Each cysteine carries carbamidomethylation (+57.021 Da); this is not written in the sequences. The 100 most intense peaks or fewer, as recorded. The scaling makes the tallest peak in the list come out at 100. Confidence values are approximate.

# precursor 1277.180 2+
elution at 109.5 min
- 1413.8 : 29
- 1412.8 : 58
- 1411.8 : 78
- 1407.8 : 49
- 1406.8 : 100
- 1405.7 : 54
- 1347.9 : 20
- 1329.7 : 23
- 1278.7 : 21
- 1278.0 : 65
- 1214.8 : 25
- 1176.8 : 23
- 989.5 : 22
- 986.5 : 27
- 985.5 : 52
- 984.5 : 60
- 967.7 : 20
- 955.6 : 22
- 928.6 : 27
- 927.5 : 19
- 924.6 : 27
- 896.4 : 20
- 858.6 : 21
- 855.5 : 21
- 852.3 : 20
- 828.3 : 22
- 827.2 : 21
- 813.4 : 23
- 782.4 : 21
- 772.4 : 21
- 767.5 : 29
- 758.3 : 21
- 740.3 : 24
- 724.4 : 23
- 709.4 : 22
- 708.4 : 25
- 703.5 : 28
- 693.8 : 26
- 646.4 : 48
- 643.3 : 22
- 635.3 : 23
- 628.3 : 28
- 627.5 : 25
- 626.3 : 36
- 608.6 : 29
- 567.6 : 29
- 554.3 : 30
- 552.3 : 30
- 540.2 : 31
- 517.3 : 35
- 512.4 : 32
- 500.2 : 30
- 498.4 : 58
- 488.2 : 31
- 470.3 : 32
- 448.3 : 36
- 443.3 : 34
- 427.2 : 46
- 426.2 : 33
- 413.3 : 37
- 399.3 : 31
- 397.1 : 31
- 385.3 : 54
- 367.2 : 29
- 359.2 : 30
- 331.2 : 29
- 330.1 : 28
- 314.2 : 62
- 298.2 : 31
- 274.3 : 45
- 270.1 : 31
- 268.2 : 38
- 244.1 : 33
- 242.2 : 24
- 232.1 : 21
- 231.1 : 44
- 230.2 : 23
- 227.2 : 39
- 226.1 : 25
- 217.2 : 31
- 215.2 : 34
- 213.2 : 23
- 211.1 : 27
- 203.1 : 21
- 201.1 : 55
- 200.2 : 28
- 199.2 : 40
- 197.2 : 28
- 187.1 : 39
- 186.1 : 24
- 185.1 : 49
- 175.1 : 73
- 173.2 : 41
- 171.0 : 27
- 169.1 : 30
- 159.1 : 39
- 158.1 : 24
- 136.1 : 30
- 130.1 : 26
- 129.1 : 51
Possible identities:
  TVLLAAGMDYLPPNIPGLGELWGR [90%]
PTMs: none; Formula: C118H185N29O32S; Explained intensity: 21%; Bond coverage: 8 of 23; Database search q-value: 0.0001; From protein: Methyltransferase type 11 (MSMEI_4202, I7GD84); Protein positions: 103-126; Organism: Mycolicibacterium smegmatis
Identified fragments: imm(Y) at 136.1, y_1-17 at 158.1, imm(W) at 159.1, a_2 at 173.2, y_1 at 175.1, b_2 at 201.1, b_3 at 314.2, a_4 at 399.3, b_4 at 427.2, a_5 at 470.3, b_5 at 498.4, b_7 at 626.3, y_5-17 at 643.3, y_13^2 at 703.5, y_7-17 at 813.4, y_9 at 984.5, y_13 at 1405.7

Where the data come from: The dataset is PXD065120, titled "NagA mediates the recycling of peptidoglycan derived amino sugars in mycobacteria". The biological material was derived from Mycolicibacterium smegmatis. Proteolysis was carried out with trypsin. Source instrument: Orbitrap Fusion. Fragment tolerance: 0.5 m/z.